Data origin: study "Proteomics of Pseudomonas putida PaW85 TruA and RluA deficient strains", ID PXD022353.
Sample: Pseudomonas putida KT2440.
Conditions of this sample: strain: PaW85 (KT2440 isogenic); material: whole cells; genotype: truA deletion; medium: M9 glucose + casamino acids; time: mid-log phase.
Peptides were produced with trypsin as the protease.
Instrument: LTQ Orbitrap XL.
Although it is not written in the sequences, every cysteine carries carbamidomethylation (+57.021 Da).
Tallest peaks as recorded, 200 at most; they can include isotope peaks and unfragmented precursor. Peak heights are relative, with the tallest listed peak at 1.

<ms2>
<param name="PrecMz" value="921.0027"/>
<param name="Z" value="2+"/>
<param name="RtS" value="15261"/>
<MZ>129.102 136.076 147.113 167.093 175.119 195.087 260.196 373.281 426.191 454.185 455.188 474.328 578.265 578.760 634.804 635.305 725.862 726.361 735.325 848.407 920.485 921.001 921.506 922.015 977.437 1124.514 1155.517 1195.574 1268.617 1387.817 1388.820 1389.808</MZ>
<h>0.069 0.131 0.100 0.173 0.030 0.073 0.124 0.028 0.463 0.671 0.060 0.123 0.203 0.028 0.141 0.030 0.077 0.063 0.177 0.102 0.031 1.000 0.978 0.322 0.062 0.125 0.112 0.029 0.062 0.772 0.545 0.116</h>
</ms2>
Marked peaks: 147.113: y1 +K, 260.196: y2 +L, 373.281: y3 +L, 474.328: y4 +T, 1387.817: y12, 454.185: b4, 1155.517: b10, 578.265: b10^2, 1268.617: b11 +L, 634.804: b11^2, 129.102: y1-H2O, 725.862: b13-H2O^2, 426.191: a4, 921.001: prec^2, 167.093: internal-GH-CO, 195.087: internal-GH, 136.076: imm. Y, 455.188: b4 iso1, 635.305: b11^2 iso1, 726.361: b13-H2O^2 iso1, 921.506: prec^2 iso1, 922.015: prec^2 iso2, 1388.820: y12 iso1
Possible identities: {"MQGHPDVINYLVTLLK": "fairly confident"}
Modifications: none | Chemical formula: C84H137N21O23S | Error: -0.5 ppm | Share of listed intensity explained: 90% | Backbone bonds with an ion: 7 of 15 | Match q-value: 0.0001 | Observed mass: 1839.991 Da | Order not shown by the fragments: M1-H4, P5-Y10